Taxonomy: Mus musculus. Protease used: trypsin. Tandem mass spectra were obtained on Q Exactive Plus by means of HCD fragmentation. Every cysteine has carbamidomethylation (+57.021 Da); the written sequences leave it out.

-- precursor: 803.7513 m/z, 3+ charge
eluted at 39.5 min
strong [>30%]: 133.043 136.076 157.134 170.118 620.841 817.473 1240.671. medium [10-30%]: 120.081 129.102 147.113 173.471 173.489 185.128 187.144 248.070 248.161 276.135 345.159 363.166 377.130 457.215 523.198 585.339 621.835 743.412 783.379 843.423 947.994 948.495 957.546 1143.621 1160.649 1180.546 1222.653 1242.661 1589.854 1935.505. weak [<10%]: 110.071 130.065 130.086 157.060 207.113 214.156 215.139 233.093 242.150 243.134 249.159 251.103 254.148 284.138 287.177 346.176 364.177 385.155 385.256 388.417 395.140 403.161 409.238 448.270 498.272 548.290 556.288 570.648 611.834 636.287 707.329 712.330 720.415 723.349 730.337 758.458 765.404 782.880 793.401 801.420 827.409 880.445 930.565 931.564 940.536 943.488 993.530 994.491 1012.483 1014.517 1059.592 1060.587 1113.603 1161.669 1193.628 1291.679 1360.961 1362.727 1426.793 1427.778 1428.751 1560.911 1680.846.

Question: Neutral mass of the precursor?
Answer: That works out to 2408.232 Da: (m/z − 1.00728) × 3.

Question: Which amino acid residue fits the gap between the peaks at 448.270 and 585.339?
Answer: Taking the difference yields 137.069, in agreement with histidine (H), residue mass 137.059.

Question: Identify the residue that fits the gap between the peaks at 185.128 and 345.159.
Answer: A gap of 160.031 fits cysteine (C) with carbamidomethylation, residue mass 160.031.

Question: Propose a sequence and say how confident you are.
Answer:
  ALCSFQIYSVPWK(hib)GTHSLTK: probable

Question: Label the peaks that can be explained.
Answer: y1 (147.113) | y2 (248.161) | y4 (448.270) | y5 (585.339) | y7 (743.412) | y8 (957.546) | y9 (1143.621) | y10 (1240.671) | y10++ (620.841) | y12 (1426.793) | y13 (1589.854) | b2 (185.128) | b3 (345.159) | b6 (707.329) | y1-H2O (129.102) | y1-NH3 (130.086) | y10-H2O (1222.653) | y10-H2O++ (611.834) | a2 (157.134) | SFQ internal (363.166) | CSF-H2O internal (377.130) | CSF internal (395.140) | PWK(hib) internal (498.272) | CSFQ internal (523.198) | PWK(hib)GTH internal (793.401) | H immonium (110.071) | F immonium (120.081) | C(cam) immonium (133.043) | Y immonium (136.076)

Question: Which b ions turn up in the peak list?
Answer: b2, b3 and b6.

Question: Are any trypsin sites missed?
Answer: No site was missed.